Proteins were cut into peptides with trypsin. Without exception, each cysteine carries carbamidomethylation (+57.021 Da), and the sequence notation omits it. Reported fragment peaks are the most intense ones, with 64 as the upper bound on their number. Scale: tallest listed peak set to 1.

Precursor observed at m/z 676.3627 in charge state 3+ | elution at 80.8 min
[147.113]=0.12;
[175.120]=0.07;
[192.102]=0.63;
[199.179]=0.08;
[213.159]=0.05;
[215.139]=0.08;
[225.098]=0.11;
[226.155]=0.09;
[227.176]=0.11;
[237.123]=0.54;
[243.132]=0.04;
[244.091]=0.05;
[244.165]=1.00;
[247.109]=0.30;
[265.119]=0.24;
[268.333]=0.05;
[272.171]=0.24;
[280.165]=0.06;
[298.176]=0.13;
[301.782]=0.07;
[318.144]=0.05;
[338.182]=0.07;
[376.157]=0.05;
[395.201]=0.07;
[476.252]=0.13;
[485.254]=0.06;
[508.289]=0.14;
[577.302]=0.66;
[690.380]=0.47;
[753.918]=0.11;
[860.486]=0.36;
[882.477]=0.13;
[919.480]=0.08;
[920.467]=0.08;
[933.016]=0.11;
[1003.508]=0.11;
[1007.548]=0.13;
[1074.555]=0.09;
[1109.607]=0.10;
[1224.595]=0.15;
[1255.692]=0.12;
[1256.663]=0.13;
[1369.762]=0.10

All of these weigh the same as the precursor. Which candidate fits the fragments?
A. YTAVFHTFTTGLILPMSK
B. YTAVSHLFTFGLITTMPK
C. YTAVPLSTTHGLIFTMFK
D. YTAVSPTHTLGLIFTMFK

B, which is YTAVSHLFTFGLITTMPK. The number of matched b and y ions is 2 for A, 11 for B, 2 for C and 2 for D.

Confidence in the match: 0.99
What each peak is: 244.165 -> y2, 577.302 -> y5, 237.123 -> a2, 690.380 -> y6, 860.486 -> y8, 247.109 -> b2-H2O, 265.119 -> b2, 1224.595 -> b11, 476.252 -> y4, 1007.548 -> y9, 1255.692 -> y11, 147.113 -> y1, 227.176 -> internal LI, 225.098 -> internal SH, 226.155 -> y2-H2O, 215.139 -> internal IT, 919.480 -> b8, 199.179 -> internal LI-CO, 395.201 -> internal AVSH, 338.182 -> internal SHL, 318.144 -> b3-H2O